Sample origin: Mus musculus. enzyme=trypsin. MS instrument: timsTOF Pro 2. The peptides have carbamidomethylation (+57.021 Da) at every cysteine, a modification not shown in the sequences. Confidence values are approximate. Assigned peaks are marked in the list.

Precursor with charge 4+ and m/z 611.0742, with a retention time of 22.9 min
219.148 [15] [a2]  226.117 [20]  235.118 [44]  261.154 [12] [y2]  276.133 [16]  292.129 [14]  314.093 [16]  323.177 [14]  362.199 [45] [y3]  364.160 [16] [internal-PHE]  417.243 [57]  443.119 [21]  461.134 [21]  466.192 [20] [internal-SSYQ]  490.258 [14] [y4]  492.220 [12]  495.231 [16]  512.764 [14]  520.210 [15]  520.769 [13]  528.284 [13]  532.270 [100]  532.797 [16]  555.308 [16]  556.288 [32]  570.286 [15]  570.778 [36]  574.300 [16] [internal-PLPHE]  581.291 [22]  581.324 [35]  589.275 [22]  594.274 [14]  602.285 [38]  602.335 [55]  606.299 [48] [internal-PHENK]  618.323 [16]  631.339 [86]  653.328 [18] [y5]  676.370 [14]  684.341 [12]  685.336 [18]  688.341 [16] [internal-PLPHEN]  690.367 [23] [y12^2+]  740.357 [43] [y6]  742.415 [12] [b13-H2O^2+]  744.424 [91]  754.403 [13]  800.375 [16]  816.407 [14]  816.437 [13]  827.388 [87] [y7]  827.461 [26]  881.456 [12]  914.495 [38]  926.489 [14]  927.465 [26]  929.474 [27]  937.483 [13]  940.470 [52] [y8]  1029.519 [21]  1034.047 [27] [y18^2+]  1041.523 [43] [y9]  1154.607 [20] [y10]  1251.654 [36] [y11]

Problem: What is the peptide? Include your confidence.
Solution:
- VFQPLPHENKPLTLSSYQTNK, 0.99
Apparently also in the isolation window: QDSM[Oxidation]LVDELR, charge 2, m/z 611.29; its peaks: 417.243 is y3 | 532.270 is y4 | 631.339 is y5 | 744.424 is y6